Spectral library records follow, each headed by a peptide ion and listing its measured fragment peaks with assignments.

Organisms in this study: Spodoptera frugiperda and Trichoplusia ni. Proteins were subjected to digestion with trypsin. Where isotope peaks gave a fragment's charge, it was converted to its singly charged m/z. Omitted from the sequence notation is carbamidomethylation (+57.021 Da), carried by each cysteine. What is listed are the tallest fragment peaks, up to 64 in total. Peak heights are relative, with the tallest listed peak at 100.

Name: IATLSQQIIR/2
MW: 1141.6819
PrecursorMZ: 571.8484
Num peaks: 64
120.081 7
147.112 2
157.134 18 a2
158.093 1 y1-NH3
173.092 2 int AT
175.119 14 y1
178.236 1
185.129 25 b2
187.144 15 int TL-CO
197.128 3 int TL-H2O
201.123 1 int LS
215.140 6 int TL
221.129 6
225.123 1
240.171 3
241.154 2
242.150 1 int QI
253.094 2
253.628 1
268.166 14 b3-H2O
286.176 17 b3
288.204 6 y2
344.158 2 int SQQ
353.255 6
355.198 1
381.250 3 b4-H2O
401.289 5 y3
417.699 1
426.222 3
457.243 1 int LSQQ
501.207 4
523.274 44
523.278 6
529.345 12 y4
541.319 2
562.847 4 parent-H2O(2+)
580.297 1
600.275 4
613.277 2
624.322 12
640.380 1 y5-NH3
657.405 20 y5
689.383 5
714.322 6
727.417 4 y6-NH3
737.404 6
744.437 100 y6
800.409 1
801.425 1
818.426 7
851.445 1
857.521 40 y7
861.393 10
914.558 1
940.557 16 y8-H2O
947.443 1
958.571 76 y8
975.431 12
1011.597 5 y9-H2O
1011.609 11
1029.606 39 y9
1088.505 1
1089.523 1
1112.570 2
Match probability: 99%